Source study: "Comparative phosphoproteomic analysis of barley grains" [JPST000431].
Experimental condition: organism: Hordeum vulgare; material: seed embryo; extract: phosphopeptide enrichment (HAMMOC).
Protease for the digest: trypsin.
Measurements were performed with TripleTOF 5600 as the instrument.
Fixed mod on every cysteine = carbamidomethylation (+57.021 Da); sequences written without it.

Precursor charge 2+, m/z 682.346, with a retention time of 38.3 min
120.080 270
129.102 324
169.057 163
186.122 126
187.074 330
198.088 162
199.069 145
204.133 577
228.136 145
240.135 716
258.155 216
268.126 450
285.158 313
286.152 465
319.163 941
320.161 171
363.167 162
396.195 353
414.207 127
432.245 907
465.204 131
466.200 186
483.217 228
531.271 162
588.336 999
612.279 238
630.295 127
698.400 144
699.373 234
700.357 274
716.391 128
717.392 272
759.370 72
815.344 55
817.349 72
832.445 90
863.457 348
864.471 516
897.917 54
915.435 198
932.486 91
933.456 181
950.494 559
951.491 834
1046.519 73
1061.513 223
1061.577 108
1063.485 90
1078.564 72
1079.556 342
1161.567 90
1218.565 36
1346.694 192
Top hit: EGVQSFQGVLDGK [99%]
Molecular formula: C59H94N16O21; Theoretical neutral mass: 1362.6779 Da; Explained intensity: 59%; Bonds covered: 9 of 12; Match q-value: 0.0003; Residues whose order the peaks leave open: E1-G2, G8-V9, G12-K13
Peak labels: 588.336 = y6 | 319.163 = y3 | 432.245 = y4 | 204.133 = y2 | 950.494 = y9 | 268.126 = b3-H2O | 396.195 = b4-H2O | 863.457 = y8 | 187.074 = b2 | 129.102 = y1-H2O | 285.158 = GVQ internal | 120.080 = immonium F | 699.373 = y7-NH3 | 483.217 = b5-H2O | 1061.513 = y10-NH3 | 915.435 = b9-NH3 | 933.456 = y9-NH3 | 169.057 = b2-H2O | 363.167 = QSF internal | 531.271 = y10-NH3++ | 228.136 = VQ internal | 716.391 = y7 | 630.295 = b6-H2O | 186.122 = y2-H2O | 932.486 = y9-H2O | 1078.564 = y10